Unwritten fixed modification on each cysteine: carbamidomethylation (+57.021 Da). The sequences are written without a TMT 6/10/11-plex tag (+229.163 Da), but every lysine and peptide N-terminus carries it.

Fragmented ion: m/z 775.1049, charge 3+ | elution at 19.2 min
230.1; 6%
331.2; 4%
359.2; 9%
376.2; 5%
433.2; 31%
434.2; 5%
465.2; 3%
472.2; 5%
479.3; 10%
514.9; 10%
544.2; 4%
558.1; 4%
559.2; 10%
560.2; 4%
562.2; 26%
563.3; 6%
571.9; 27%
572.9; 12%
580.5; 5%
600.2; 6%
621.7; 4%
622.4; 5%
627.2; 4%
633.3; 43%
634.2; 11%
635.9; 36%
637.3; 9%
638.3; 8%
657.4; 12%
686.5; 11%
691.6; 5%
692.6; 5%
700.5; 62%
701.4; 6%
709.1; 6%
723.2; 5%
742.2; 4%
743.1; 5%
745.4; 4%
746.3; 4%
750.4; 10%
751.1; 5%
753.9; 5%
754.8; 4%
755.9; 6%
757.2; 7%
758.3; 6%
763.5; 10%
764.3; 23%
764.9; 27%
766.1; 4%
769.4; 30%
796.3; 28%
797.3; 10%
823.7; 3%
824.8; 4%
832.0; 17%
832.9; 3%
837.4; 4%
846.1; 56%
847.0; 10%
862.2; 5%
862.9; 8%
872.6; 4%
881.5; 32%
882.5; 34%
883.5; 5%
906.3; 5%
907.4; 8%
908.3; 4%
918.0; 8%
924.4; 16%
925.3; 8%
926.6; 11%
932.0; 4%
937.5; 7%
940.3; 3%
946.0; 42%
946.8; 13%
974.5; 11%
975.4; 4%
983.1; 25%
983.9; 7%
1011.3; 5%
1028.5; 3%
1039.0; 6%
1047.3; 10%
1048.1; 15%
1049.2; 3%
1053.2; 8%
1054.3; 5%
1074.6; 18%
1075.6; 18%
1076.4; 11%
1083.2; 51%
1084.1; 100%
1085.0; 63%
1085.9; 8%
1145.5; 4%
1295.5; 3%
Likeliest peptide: ELQKANQEQYAEGK, 0.99
Chemical formula: C93[13C]12H170N23[15N]3O32
Precursor error: +6.0 ppm
Intensity explained: 45%
Protein's organism: Homo sapiens
Observed mass: 2322.293 Da
Order not fixed by the main ion series: none
Marked peaks:
m/z 376.2: y1 +K
m/z 433.2: y2 +G
m/z 562.2: y3 +E
m/z 633.3: y4 +A
m/z 796.3: y5 +Y
m/z 924.4: y6 +Q
m/z 1295.5: y9 +NQE
m/z 862.9: y11(2+) +KA
m/z 926.6: y12(2+) +Q
m/z 983.1: y13(2+) +L
m/z 359.2: b1 +E
m/z 472.2: b2 +L
m/z 600.2: b3 +Q
m/z 479.3: b4(2+) +K
m/z 1028.5: b5 +A
m/z 514.9: b5(2+)
m/z 571.9: b6(2+) +N
m/z 635.9: b7(2+) +Q
m/z 700.5: b8(2+) +E
m/z 764.9: b9(2+) +Q
m/z 846.1: b10(2+) +Y
m/z 881.5: b11(2+) +A
m/z 946.0: b12(2+) +E
m/z 974.5: b13(2+) +G
m/z 544.2: y3-H2O
m/z 907.4: y6-NH3
m/z 331.2: a1
m/z 434.2: y2 M+1
m/z 563.3: y3 M+1
m/z 634.2: y4 M+1
m/z 797.3: y5 M+1
m/z 908.3: y6-NH3 M+1
m/z 925.3: y6 M+1

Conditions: This one is from Homo sapiens. Experimental condition: material: cultured cells (cell lysate); medium: RPMI with 10% FBS. The enzyme used for digestion was trypsin. These are CID spectra acquired on Orbitrap Fusion Lumos. Fragment m/z values are accurate only to about 0.5.